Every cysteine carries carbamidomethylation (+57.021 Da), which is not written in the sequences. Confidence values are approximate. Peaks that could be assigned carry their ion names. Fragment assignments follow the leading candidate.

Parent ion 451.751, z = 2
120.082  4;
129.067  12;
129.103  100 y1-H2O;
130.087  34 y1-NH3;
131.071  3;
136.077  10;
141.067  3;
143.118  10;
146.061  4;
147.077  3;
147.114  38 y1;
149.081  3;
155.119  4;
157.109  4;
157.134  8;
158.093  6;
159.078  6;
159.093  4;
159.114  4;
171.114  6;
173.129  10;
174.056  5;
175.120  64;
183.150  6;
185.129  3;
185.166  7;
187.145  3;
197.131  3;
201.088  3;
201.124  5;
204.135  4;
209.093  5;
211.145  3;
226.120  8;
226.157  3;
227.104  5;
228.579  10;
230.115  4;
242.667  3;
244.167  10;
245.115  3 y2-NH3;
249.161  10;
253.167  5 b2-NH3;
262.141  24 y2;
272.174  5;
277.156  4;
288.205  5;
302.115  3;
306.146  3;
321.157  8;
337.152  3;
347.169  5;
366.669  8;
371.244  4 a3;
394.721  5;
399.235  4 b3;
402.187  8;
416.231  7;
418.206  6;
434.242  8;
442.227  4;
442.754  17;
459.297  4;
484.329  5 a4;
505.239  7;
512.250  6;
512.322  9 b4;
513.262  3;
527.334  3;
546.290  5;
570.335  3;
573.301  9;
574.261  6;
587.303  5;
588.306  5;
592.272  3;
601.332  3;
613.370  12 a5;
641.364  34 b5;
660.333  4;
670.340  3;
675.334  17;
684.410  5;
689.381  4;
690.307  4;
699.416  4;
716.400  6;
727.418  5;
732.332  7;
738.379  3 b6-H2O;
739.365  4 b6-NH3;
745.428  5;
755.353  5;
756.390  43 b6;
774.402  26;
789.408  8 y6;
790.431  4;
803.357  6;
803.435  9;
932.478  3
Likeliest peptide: IRELEDK
ID confidence: 90%
Mods: none | Monoisotopic mass: 901.4869 Da | Share of listed intensity explained: 38% | Bond coverage: 5 of 6 | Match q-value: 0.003 | Observed mass: 901.487 Da | Order not shown by the fragments: R2-E3

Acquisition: The sample was sourced from Homo sapiens. The proteins were cleaved with trypsin. Which instrument and fragmentation? Orbitrap Exploris 480 and HCD.